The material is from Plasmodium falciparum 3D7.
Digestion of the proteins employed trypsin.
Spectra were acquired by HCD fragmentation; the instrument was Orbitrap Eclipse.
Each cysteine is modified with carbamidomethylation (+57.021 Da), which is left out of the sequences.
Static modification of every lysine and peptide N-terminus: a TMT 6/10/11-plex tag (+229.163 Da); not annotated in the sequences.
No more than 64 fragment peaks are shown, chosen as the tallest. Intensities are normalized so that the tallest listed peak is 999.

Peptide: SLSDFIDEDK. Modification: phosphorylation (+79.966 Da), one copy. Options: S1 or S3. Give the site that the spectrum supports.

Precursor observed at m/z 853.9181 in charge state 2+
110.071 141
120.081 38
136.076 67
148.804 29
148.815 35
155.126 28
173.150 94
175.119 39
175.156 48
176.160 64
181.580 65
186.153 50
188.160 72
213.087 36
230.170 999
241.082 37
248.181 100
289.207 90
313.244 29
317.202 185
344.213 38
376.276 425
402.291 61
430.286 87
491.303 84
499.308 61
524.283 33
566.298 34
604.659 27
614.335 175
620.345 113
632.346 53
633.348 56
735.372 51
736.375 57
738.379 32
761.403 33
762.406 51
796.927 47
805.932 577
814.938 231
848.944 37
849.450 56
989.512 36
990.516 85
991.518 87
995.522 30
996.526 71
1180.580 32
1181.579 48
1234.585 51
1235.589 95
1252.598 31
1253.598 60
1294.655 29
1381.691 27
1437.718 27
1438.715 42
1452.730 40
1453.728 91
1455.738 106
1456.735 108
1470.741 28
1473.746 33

Site assignment: S3 (SLS(+79.97)DFIDEDK). Looking at b1 at 317.202 and b2 at 430.286, the match is with S3, not with S1.

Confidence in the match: confident
Explained peaks: 120.081 -> F immonium, 230.170 -> intact tag, 289.207 -> a1, 317.202 -> b1, 376.276 -> y1, 402.291 -> a2, 430.286 -> b2, 491.303 -> y2, 499.308 -> b3-H3PO4, 614.335 -> b4-H3PO4, 620.345 -> y3, 735.372 -> y4, 761.403 -> b5-H3PO4, 989.512 -> b7-H3PO4, 995.522 -> y6